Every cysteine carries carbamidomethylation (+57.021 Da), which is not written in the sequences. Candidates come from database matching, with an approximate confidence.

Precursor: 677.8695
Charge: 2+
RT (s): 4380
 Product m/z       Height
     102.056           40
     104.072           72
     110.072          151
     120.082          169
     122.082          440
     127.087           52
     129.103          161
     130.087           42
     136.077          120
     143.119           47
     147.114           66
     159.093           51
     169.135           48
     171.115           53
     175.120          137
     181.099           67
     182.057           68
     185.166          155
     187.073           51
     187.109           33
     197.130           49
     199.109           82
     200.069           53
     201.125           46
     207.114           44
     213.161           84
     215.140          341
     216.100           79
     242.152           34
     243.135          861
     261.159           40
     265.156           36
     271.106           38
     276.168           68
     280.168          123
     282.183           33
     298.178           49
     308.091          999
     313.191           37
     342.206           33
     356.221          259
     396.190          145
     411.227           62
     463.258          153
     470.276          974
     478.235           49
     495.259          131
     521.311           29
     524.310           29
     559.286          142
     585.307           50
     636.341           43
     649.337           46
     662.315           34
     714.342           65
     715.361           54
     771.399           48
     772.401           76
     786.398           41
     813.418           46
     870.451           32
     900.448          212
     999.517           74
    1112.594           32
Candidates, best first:
#1 IEIVSVEDPPTR: 99%
Formula: C59H99N15O21
Calculated monoisotopic mass: 1353.7140 Da
Precursor mass error: +7.7 ppm
Share of listed intensity explained: 40%
Backbone bonds with an ion: 9 of 11
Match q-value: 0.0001
Protein's organism: Ixodes scapularis
Order not fixed by the main ion series: I1-E2
Fragment assignments: 102.056 [imm(E)], 175.120 [y1], 215.140 [a2], 243.135 [b2], 276.168 [y2], 342.206 [internal EIV], 356.221 [b3], 470.276 [y4], 524.310 [b5-H2O], 585.307 [y5], 714.342 [y6], 813.418 [y7], 900.448 [y8], 999.517 [y9], 1112.594 [y10]

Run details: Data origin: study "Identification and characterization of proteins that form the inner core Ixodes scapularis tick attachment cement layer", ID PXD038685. Species listed for the study: Ixodes scapularis and Oryctolagus cuniculus. Sample details: extract: urea protein extract, trypsin digest. Peptides were generated by digestion with trypsin. The mass spectrometer was Q Exactive HF.